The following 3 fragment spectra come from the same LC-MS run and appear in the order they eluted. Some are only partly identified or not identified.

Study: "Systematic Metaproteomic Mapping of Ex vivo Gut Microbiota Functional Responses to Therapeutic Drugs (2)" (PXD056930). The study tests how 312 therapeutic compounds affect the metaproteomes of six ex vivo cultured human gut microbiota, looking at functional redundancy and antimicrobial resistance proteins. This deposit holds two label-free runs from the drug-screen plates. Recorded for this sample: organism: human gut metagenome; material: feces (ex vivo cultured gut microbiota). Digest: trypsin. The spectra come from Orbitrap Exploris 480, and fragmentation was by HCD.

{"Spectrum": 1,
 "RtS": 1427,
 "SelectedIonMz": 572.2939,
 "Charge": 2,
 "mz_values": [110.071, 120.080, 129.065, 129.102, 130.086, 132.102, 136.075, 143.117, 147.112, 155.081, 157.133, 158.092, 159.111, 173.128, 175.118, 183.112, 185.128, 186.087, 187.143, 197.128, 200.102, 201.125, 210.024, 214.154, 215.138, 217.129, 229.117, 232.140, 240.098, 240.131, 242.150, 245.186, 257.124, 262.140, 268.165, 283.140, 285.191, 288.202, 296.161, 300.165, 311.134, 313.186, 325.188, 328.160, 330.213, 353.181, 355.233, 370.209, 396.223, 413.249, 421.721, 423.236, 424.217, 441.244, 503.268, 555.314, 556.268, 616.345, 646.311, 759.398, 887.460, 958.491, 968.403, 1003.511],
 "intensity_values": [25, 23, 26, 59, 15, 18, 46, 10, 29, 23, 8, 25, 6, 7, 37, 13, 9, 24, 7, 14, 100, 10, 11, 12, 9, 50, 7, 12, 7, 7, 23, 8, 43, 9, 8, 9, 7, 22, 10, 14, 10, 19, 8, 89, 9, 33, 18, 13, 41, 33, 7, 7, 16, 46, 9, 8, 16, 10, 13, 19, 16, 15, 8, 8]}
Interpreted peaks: y1+ +R (175.118); y2+ +L (288.202); y5+ +END (646.311); y6+ +I (759.398); y7+ +Q (887.460); y8+ +A (958.491); b2+ +NA (186.087); b3+ +A (257.124); b3-NH3+ (240.098); a2+ (158.092)
First choice: NAAQIENDLR
Confidence: fairly high
Mass error: +4.6 ppm
Order not fixed by the main ion series: N1-A2, E6-D8

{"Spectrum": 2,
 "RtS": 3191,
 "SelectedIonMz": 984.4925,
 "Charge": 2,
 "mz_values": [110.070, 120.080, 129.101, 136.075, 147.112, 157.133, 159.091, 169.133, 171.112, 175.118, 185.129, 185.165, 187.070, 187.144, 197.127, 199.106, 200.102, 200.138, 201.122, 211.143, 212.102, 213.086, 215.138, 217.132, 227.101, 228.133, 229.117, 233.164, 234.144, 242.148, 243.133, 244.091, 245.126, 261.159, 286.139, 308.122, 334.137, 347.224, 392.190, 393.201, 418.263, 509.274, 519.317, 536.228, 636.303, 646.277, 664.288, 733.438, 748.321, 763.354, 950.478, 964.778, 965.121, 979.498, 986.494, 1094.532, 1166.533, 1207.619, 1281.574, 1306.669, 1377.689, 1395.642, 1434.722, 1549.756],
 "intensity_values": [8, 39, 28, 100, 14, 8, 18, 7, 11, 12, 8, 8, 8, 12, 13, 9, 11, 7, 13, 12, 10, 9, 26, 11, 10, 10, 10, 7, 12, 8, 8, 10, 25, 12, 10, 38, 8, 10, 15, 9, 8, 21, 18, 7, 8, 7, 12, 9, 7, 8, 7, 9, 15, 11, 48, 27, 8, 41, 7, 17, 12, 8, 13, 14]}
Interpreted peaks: nothing assigned
First choice: unknown

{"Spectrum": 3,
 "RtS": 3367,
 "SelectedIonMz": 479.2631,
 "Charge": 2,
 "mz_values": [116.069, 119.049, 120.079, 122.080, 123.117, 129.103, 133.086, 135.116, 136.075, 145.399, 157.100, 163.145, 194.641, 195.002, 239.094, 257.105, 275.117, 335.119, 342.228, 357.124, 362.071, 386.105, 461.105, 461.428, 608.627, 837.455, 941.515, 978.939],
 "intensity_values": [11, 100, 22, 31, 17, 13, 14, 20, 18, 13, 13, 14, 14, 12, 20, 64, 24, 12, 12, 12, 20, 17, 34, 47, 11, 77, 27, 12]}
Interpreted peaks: nothing assigned
First choice: unknown